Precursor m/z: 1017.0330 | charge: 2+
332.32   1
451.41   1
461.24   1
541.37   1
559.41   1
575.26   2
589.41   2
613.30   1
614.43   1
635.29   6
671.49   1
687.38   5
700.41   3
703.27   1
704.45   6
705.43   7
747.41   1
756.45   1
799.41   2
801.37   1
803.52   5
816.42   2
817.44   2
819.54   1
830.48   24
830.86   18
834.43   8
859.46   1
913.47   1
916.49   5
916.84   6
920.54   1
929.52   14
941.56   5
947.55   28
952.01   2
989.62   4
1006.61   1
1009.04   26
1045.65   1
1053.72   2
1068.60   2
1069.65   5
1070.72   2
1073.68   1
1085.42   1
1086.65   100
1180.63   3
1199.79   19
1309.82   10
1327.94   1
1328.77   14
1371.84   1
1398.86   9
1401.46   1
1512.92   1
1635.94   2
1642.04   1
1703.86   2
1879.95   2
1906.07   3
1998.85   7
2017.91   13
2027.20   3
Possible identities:
1. MAGDFLAQLPWVNEEGKK | high
Modifications: none
Theoretical neutral mass: 2032.0088 Da
Error: +21.0 ppm
Explained intensity: 55%
Backbone bonds with an ion: 7 of 17
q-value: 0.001
Measured neutral mass: 2032.051 Da
Order not shown by the fragments: M1-L6, A7-Q8, N13-E15, G16-K18
Ion assignments:
y3: 332.32
y6: 704.45
y7: 803.52
y8: 989.62
y9: 1086.65
y10: 1199.79
y12: 1398.86
b6: 635.29
b8: 834.43
b9: 947.55
y6-17: 687.38
y9-17: 1069.65
y11-18: 1309.82
b8-18: 816.42
b9-18: 929.52
y9-17 isotope: 1070.72

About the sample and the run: The sample material stems from Desulfonema magnum str. Montpellier. Recorded for this sample: material: cells; medium: 3-phenylpropanoate; extract: whole-cell lysate, in-solution tryptic digest (shotgun). Digestion was done with trypsin. The data come from Bruker Daltonics amaZon series. Fragments were measured at unit resolution, so match them within 0.5 m/z.